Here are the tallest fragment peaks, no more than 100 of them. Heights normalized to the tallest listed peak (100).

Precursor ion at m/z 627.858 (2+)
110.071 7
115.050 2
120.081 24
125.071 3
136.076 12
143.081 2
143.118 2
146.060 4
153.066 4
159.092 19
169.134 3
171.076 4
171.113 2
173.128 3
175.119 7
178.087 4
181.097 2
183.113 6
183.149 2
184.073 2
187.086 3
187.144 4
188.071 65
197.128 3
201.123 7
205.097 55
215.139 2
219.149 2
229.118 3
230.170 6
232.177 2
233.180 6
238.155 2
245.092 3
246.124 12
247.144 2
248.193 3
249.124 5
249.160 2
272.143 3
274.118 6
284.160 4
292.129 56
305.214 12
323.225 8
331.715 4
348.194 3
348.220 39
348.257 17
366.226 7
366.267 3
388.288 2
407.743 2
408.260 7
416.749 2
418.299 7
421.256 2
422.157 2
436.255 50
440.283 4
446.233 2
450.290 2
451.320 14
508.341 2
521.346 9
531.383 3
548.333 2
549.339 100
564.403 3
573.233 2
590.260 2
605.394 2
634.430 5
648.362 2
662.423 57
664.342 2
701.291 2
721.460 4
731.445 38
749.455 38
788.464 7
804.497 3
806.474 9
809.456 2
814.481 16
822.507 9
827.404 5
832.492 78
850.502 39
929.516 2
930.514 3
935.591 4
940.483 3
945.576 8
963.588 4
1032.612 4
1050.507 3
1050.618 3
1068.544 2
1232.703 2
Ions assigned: 159.092: immonium W; 173.128: LS-CO internal; 183.113: LS-H2O internal; 187.086: y1-H2O; 187.144: TI-CO internal; 197.128: TI-H2O internal; 201.123: LS internal; 205.097: y1; 215.139: TI internal; 274.118: y2-H2O; 292.129: y2; 305.214: tag ion; 408.260: a1; 436.255: b1; 521.346: a2; 549.339: b2; 634.430: a3; 662.423: b3; 721.460: a4; 731.445: b4-H2O; 749.455: b4; 822.507: a5; 832.492: b5-H2O; 850.502: b5; 935.591: a6; 945.576: b6-H2O; 963.588: b6; 1032.612: b7-H2O; 1050.618: b7
Shortlist: {"(tmtpro)-MILSTISW": "very high"}
PTMs: a TMTpro tag on the N-terminus
Molecular formula: C52[13C]7H96N10[15N]2O15S
Calculated mass: 1253.7014 Da
Explained intensity: 61%
Protein: Cell cycle control protein 50A (Tmem30a, Q6AY41)
Residues: 277-284
Peptide ends: one end was not made by the enzyme

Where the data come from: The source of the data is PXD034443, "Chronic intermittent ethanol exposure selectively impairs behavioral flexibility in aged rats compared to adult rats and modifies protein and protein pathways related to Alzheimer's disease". Sample from Rattus norvegicus. Protease for the digest: trypsin. The mass spectrometer was Q Exactive HF.